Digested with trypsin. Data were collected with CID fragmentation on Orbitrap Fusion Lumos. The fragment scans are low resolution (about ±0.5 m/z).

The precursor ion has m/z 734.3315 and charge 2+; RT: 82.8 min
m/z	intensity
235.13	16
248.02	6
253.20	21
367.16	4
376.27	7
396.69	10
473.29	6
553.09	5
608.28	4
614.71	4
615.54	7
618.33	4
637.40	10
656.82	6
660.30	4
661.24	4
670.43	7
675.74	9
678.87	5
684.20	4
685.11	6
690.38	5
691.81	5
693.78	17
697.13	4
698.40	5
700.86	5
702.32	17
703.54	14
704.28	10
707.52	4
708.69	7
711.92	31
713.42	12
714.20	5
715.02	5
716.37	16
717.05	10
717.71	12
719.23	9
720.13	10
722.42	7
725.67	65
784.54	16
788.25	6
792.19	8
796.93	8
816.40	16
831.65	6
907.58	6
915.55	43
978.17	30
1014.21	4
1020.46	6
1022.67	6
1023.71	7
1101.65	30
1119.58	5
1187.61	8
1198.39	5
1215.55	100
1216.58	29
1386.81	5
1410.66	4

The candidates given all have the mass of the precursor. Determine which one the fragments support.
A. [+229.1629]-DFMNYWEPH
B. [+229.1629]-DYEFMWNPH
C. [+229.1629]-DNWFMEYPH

Option: B; peptide: [+229.1629]-DYEFMWNPH. How many b and y ions does each candidate match? 2 for A, 10 for B and 3 for C.

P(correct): 99%
Identified fragments:
| m/z | ion |
|---|---|
| 235.13 | y2-H2O |
| 253.20 | y2 |
| 367.16 | y3 |
| 637.40 | b3 |
| 725.67 | parent-H2O++ |
| 784.54 | b4 |
| 831.65 | y6 |
| 915.55 | b5 |
| 1101.65 | b6 |
| 1187.61 | a7 |
| 1215.55 | b7 |
| 1216.58 | b7 iso1 |